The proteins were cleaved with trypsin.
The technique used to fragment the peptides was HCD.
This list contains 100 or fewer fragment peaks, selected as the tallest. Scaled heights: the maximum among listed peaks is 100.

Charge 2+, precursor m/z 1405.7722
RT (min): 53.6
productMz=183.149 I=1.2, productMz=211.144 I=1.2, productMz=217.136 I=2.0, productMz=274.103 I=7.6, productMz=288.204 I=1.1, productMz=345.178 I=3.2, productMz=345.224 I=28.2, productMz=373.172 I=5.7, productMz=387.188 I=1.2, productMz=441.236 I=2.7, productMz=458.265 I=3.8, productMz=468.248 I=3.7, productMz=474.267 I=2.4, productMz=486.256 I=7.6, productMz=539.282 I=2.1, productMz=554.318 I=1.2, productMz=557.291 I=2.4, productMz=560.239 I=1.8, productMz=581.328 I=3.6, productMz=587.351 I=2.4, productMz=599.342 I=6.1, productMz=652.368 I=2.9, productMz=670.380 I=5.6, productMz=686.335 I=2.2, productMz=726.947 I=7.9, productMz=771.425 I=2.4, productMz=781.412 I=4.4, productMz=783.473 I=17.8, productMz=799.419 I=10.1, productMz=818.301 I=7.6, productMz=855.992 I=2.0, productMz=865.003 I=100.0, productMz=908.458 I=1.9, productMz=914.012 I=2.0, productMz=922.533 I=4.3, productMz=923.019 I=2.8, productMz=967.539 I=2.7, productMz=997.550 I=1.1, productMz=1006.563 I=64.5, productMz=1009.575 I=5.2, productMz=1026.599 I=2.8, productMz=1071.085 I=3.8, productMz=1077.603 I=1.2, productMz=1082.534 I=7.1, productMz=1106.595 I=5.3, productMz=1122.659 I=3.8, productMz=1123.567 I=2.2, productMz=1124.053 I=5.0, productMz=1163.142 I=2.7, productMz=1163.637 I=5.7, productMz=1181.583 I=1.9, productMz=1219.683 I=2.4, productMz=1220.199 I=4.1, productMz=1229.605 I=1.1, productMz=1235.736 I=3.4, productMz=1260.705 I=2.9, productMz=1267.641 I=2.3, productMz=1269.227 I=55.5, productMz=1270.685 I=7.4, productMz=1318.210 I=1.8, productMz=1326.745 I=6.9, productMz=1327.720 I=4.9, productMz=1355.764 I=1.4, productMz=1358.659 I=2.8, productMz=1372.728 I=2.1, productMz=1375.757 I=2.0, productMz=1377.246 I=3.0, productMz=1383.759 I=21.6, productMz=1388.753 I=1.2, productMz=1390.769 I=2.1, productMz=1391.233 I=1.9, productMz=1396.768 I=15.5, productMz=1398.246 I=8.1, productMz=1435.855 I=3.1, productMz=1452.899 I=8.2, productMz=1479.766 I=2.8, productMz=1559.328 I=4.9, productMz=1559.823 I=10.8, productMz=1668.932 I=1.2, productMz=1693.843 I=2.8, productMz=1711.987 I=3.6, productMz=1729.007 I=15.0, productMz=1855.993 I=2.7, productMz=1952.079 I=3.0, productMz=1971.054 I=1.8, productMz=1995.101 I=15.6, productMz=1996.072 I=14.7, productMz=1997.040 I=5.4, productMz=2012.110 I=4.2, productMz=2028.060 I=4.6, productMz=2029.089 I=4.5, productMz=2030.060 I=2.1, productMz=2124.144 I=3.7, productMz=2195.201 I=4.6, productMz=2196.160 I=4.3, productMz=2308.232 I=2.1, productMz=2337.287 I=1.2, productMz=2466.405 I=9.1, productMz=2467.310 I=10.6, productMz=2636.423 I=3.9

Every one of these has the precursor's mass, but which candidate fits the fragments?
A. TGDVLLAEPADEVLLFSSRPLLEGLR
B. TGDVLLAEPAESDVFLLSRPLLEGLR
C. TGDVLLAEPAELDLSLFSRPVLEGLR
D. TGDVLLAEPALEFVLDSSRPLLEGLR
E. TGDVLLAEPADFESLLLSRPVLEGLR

Answer E: TGDVLLAEPADFESLLLSRPVLEGLR.

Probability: 99%
Peak annotations:
- 274.103: b3+
- 288.204: y2+
- 345.178: a4+
- 345.224: y3+
- 373.172: b4+
- 468.248: b5-H2O+
- 474.267: y4+
- 486.256: b5+
- 560.239: internal PADFE
- 581.328: b6-H2O+
- 587.351: y5+
- 599.342: b6+
- 652.368: b7-H2O+
- 670.380: b7+
- 726.947: y13++
- 771.425: a8+
- 781.412: b8-H2O+
- 783.473: y7+
- 799.419: b8+
- 855.992: y15-H2O++
- 865.003: y15++
- 914.012: y16-NH3++
- 997.550: y18-H2O++
- 1006.563: y18++
- 1009.575: y9-NH3+
- 1026.599: y9+
- 1071.085: y19++
- 1082.534: b11+
- 1106.595: y20++
- 1122.659: y10-NH3+
- 1163.142: y21++
- 1163.637: y21++ iso1
- 1219.683: y22++
- 1229.605: b12+
- 1235.736: y11-NH3+
- 1260.705: y23-NH3++
- 1269.227: y23++
- 1318.210: y24-NH3++
- 1326.745: y24++
- 1358.659: b13+
- 1396.768: prec-H2O++
- 1435.855: y13-NH3+
- 1452.899: y13+
- 1711.987: y15-NH3+
- 1729.007: y15+
- 1995.101: y18-NH3+
- 2012.110: y18+
- 2028.060: b19+
- 2124.144: y19-NH3+
- 2308.232: y21-NH3+
- 2337.287: b22+
- 2636.423: b25+